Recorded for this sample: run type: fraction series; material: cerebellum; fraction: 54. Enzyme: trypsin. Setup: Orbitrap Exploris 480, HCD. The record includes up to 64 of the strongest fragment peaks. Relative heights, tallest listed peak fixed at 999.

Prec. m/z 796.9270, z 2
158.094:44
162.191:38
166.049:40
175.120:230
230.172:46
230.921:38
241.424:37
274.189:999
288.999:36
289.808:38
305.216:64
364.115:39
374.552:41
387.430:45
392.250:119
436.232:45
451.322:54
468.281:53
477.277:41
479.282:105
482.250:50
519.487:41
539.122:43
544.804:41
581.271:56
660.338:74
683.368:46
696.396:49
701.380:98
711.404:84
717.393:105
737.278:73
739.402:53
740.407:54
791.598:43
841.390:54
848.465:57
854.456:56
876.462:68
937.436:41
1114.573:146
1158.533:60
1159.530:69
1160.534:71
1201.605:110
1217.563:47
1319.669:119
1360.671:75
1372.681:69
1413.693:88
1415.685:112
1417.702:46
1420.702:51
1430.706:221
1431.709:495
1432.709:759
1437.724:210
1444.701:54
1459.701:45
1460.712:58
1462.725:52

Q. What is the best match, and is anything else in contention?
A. {"(tmtpro)-SSPYHSQLDVR": "99%"}

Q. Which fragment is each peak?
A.
mz,ion
175.120,y1
274.189,y2
717.393,y6
854.456,y7
1114.573,y9
1201.605,y10
392.250,b1
479.282,b2
739.402,b4
876.462,b5
482.250,b6++
1319.669,b9
660.338,b9++
158.094,y1-NH3
711.404,a4
848.465,a5
305.216,intact tag

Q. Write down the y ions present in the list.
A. y1, y2, y6, y7, y9 and y10.

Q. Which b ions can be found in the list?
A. b1, b2, b4, b5, b6 and b9.